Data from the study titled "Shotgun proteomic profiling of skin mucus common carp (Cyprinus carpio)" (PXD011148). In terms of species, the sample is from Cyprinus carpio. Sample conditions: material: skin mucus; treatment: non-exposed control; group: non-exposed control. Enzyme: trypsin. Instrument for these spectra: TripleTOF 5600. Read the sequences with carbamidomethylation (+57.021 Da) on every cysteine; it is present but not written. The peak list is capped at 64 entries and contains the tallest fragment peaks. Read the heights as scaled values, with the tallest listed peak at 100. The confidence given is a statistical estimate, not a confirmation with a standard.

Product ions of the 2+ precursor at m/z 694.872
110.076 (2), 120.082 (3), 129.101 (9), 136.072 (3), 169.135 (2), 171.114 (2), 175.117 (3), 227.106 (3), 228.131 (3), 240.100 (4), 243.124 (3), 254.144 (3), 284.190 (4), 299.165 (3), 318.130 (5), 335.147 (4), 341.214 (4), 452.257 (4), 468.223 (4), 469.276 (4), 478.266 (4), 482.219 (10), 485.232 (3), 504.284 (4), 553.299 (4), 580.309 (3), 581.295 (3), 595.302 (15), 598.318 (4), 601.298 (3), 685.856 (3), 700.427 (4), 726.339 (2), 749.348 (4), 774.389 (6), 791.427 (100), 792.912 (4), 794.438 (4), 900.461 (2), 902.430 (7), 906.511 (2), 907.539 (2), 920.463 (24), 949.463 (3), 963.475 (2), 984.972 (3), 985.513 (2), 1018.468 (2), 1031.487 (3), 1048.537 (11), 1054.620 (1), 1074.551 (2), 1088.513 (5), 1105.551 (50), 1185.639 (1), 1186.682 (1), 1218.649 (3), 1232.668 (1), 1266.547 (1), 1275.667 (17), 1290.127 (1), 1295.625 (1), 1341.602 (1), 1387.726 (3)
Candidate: IGLGQEPVLFCR
Conf.: 98%
Stretches of unproven order: P7-V8
Identified fragments: y6 = 791.43; y9 = 1105.55; y7 = 920.46; y11 = 1275.67; y4 = 595.30; y8 = 1048.54; y3 = 482.22; y6-NH3 = 774.39; y9-NH3 = 1088.51; b5 = 469.28; b8 = 794.44; b4 = 341.21; y2 = 335.15; b6 = 598.32; b5-NH3 = 452.26; b6-H2O = 580.31; y10 = 1218.65; F immonium = 120.08; y1 = 175.12; y8-NH3 = 1031.49; b6-NH3 = 581.30; y10-NH3^2 = 601.30; precursor-H2O^2 = 685.86; b2 = 171.11; b9 = 907.54